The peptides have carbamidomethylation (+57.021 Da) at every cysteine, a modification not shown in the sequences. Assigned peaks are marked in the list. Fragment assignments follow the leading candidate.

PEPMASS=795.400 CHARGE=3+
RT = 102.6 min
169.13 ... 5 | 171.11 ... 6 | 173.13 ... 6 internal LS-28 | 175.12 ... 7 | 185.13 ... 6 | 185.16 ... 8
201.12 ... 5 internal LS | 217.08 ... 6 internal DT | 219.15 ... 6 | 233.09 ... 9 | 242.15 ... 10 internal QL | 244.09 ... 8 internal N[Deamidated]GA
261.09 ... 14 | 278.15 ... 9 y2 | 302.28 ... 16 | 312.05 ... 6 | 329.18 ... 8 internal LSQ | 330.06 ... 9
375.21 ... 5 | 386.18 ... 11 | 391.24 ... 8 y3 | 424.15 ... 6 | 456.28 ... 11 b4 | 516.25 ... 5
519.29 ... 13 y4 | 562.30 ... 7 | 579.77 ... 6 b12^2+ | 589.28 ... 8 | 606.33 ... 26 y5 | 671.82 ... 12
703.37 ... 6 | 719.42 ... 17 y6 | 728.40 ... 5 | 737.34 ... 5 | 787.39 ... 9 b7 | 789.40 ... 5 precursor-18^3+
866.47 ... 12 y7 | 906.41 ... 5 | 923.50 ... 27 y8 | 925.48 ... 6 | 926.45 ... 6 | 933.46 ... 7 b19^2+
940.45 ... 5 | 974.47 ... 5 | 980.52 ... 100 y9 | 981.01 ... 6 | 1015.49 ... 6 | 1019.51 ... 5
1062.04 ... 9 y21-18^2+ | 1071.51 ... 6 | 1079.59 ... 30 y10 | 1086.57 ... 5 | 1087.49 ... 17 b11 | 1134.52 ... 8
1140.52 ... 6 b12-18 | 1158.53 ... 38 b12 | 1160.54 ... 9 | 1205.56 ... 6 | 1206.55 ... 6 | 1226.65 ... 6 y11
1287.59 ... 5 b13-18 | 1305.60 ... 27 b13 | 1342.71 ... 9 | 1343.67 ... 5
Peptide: DKLVDTN[Deamidated]GAGDAFVGGFLSQLMK (95%)
Chemical formula: C105H166N26O35S; Monoisotopic mass: 2383.1730 Da; Matched intensity: 62%; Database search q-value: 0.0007; Protein's organism: Ectocarpus siliculosus; Neutral mass: 2383.178 Da

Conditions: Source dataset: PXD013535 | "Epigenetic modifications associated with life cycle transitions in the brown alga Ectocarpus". The sample derives from Ectocarpus siliculosus. The sample: strain: Ec32; material: histones from isolated nuclei; extract: acid-extracted histones, SDS-PAGE gel band, protease digest. For digestion, trypsin was used. Acquisition details: instrument Q Exactive HF-X, fragmentation HCD.